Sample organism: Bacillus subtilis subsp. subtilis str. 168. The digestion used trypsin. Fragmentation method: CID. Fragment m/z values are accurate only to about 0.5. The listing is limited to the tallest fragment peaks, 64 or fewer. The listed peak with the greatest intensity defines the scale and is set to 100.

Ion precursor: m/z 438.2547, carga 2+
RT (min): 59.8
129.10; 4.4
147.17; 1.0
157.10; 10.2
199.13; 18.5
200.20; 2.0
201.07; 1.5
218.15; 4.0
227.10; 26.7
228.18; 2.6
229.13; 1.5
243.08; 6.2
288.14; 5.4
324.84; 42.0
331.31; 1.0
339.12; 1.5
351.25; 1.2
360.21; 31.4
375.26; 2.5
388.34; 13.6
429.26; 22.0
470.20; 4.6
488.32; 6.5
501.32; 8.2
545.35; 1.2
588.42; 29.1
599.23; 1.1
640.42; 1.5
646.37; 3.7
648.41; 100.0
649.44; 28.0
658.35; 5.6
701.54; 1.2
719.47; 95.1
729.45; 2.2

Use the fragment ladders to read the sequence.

The precursor has m/z 438.2547 and charge 2+, which gives a neutral mass of 874.495 Da.

y ions: C-terminus first, starting mass water plus a proton (19.018):
y1 147.17: +128.15 = K/Q
y2 218.15: +70.98 = A
y3 331.31: +113.16 = L/I
y4 388.34: +57.03 = G
y5 501.32: +112.98 = L/I
y6 588.42: +87.10 = S
y7 719.47: +131.05 = M
From the final y ion to the whole peptide (MH+): 156.03 = a gap consistent with R, or G + V

b ladder from the N-terminus, baseline proton = 1.007:
b? 157.10: +156.09 = a gap consistent with R, or G + V
b? 288.14: +131.04 = M
b? 375.26: +87.12 = S
b? 488.32: +113.06 = L/I
b? 545.35: +57.03 = G
b? 658.35: +113.00 = L/I
b? 729.45: +71.10 = A
Delta (MH+ - H2O - last b): 128.04 = K/Q

Reading, N- to C-terminus: (156.09 Da)MSLGLA(K/Q) (unresolved stretches are given as masses). L stands for leucine or isoleucine, which have the same mass.

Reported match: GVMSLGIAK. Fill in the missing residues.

156.09 Da is GV, whose residues add up to 156.090.
Total: 874.495 Da calculated, 874.495 Da from the precursor.

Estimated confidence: confident
Annotated peaks:
  147.17 y1
  157.10 b2
  218.15 y2
  288.14 b3
  331.31 y3
  360.21 y7^2
  375.26 b4
  388.34 y4
  429.26 precursor-H2O^2
  470.20 b5-H2O
  488.32 b5
  501.32 y5
  545.35 b6
  588.42 y6
  640.42 b7-H2O
  658.35 b7
  719.47 y7
  729.45 b8